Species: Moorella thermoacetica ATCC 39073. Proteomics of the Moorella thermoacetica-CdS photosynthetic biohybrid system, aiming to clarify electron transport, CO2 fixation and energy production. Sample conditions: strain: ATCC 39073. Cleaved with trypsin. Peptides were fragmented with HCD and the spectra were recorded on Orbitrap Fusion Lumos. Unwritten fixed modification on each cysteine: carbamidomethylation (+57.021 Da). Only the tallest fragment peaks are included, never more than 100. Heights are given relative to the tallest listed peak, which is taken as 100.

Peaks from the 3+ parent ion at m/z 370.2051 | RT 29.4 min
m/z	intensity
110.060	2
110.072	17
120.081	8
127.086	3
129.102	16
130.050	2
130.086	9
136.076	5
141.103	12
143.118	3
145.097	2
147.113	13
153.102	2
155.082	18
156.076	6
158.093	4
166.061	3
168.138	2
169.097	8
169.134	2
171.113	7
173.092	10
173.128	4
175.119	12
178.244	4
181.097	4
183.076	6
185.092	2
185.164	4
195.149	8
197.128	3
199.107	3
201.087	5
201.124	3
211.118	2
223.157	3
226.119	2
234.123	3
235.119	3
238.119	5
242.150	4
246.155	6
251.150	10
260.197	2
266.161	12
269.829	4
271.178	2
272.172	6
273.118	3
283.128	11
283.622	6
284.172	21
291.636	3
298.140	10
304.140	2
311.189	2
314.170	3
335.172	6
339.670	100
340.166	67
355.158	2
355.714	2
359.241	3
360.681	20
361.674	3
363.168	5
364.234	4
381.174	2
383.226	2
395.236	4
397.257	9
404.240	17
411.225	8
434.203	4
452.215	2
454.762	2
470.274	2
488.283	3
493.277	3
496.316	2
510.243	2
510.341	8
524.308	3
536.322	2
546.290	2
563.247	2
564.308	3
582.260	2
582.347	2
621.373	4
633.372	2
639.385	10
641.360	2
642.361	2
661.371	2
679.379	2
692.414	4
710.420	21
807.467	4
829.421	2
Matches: {"EATPAELLHK": "99%"}
Modified residues: none
Calculated mass: 1107.5924 Da
Matched intensity: 34%
Bonds covered: 8 of 9
Neutral mass: 1107.593 Da
Fragment ions:
* 147.113 = y1 +K
* 284.172 = y2 +H
* 397.257 = y3 +L
* 510.341 = y4 +L
* 639.385 = y5 +E
* 710.420 = y6 +A
* 355.714 = y6^2
* 807.467 = y7 +P
* 404.240 = y7^2
* 269.829 = y7^3
* 454.762 = y8^2 +T
* 201.087 = b2 +EA
* 129.102 = y1-H2O
* 130.086 = y1-NH3
* 266.161 = y2-H2O
* 621.373 = y5-H2O
* 311.189 = y5-H2O^2
* 692.414 = y6-H2O
* 395.236 = y7-H2O^2
* 183.076 = b2-H2O
* 381.174 = b4-H2O
* 452.215 = b5-H2O
* 173.092 = a2
* 298.140 = int. PAE
* 314.170 = int. AEL
* 364.234 = int. LLH
* 411.225 = int. PAEL
* 493.277 = int. ELLH
* 524.308 = int. PAELL
* 661.371 = int. PAELLH
* 110.072 = immonium H